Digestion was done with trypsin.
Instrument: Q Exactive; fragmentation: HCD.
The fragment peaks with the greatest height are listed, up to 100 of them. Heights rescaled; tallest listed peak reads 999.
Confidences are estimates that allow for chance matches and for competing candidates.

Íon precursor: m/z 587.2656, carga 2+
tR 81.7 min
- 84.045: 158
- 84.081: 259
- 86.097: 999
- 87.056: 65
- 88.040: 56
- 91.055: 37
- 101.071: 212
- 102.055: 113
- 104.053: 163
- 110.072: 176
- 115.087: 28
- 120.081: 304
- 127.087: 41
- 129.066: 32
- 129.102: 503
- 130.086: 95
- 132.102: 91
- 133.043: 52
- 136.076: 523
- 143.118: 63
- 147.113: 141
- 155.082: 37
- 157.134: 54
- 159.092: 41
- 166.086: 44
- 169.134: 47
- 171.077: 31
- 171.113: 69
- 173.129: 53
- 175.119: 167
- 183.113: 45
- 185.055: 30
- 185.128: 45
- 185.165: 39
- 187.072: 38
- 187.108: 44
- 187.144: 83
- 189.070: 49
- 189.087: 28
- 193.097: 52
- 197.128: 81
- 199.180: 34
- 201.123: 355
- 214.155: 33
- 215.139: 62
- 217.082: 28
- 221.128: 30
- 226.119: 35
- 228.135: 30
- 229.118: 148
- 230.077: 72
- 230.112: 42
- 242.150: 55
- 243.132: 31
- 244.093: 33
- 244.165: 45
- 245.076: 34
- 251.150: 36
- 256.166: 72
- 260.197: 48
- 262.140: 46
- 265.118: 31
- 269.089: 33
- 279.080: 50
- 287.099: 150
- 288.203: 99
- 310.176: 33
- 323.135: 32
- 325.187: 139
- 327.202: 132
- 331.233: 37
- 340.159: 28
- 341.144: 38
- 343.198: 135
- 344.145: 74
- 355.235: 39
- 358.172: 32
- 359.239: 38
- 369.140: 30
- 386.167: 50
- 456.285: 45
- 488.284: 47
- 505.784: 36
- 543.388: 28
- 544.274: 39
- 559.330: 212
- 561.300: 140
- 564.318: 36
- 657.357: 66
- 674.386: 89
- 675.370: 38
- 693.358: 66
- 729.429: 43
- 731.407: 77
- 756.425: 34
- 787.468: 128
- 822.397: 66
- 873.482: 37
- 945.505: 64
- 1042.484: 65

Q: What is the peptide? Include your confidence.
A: MGYEEEFLR - 0.99

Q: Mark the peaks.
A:
m/z 84.045: imm(E-H2O)
m/z 86.097: imm(L/I)
m/z 102.055: imm(E)
m/z 104.053: imm(M)
m/z 120.081: imm(F)
m/z 136.076: imm(Y)
m/z 175.119: y1
m/z 189.070: b2
m/z 288.203: y2
m/z 564.318: y4
m/z 693.358: y5
m/z 822.397: y6
m/z 1042.484: y8

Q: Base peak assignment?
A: m/z 86.097 corresponds to imm(L/I), i.e. the immonium ion of leucine or isoleucine.

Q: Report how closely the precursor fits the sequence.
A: Calc. m/z 587.2659, error -0.5 ppm.

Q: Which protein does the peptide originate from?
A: Luc7-like protein 3 (NEMVEDRAFT_v1g137810, A7SYE8), residues 81 to 89.

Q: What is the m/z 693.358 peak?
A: The peak at m/z 693.358 comes from y5, that is, the last 5 residues (EEFLR), charge 1+.